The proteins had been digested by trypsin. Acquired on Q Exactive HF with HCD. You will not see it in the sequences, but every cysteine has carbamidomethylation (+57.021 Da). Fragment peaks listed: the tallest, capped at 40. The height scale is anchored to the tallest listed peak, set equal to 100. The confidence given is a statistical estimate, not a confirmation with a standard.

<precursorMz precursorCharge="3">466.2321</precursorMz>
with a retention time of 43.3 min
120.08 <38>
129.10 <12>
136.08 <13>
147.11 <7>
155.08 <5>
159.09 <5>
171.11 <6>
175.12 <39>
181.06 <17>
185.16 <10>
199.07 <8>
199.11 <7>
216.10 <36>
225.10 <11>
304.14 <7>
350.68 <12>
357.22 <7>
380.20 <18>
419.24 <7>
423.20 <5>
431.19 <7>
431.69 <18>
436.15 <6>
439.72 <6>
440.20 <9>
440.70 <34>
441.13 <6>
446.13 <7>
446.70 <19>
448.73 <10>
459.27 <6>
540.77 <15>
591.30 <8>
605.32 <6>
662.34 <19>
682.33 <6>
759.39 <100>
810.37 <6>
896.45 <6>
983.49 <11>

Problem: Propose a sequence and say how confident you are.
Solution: {"SQTPSHPGWLMR": "99%"}

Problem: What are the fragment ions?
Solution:
mz,ion
155.08,internal PG
159.09,immonium W
171.11,internal TP-CO
175.12,y1
199.07,b2-NH3
199.11,internal TP
216.10,b2
225.10,internal SH
380.20,y6^2
419.24,y3
423.20,internal TPSH
448.73,y7^2
540.77,y9^2
591.30,y10^2
605.32,y4
662.34,y5
759.39,y6
896.45,y7
983.49,y8

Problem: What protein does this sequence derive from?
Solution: Insulin receptor (Insr, P15208), residues 572 to 583.

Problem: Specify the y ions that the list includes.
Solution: y1, y3, y4, y5, y6, y7, y8, y9 and y10.

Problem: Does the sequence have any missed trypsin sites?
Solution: No missed sites.